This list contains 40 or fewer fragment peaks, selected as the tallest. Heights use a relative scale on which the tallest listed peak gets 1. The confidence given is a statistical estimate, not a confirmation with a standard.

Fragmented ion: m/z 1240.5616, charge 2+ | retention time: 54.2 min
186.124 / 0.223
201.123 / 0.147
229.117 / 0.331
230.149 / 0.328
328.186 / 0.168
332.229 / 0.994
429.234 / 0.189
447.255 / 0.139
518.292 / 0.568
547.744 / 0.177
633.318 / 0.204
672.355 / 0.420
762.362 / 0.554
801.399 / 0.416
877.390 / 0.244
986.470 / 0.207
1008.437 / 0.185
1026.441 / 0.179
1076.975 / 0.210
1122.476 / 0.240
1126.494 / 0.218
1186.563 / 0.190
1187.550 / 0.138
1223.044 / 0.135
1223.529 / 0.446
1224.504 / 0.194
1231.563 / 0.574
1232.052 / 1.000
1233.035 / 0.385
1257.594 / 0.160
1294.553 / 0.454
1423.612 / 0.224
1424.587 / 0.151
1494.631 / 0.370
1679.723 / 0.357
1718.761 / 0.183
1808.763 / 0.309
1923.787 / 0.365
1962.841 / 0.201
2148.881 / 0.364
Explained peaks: {"186.12": "internal GK", "201.12": "a2", "229.12": "b2", "230.15": "internal TK", "328.19": "b3", "332.23": "y3", "429.23": "b4", "447.26": "y4", "518.29": "y5", "633.32": "y6", "672.36": "b6", "762.36": "y7", "801.40": "b7", "877.39": "y8", "986.47": "b9", "1008.44": "y9", "1026.44": "y19^2", "1076.98": "y20^2", "1122.48": "y10", "1126.49": "y21^2", "1186.56": "b11", "1223.53": "y11", "1231.56": "prec-18^2", "1232.05": "prec-17^2", "1257.59": "b12", "1294.55": "y12", "1423.61": "y13", "1494.63": "y14", "1679.72": "y16", "1718.76": "b16", "1808.76": "y17", "1923.79": "y18", "1962.84": "b18", "2148.88": "b20"}
Peptide: VEVTKDEGQAEATNMDEDADGKK
How sure: very strong, 99%
Chemical formula: C99H162N28O44S; Calculated mass: 2479.1020 Da; Error: +2.7 ppm; Share of listed intensity explained: 91%; Backbone bonds with an ion: 18 of 22; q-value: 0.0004; Precursor neutral mass: 2479.109 Da; Order taken from the database: V1-E2, G8-Q9, G21-K23

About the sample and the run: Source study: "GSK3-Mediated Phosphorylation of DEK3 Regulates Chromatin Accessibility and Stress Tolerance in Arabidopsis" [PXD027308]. Sample source (organism): Arabidopsis thaliana. Sample conditions: material: seedling nuclei; time: 10 days old; genotype: DEK3 T313A-GFP (phospho-null); treatment: GFP immunoprecipitation; extract: anti-GFP pull-down of cross-linked nuclear extract. Digestion was done with trypsin. Spectra were recorded on Q Exactive using HCD fragmentation.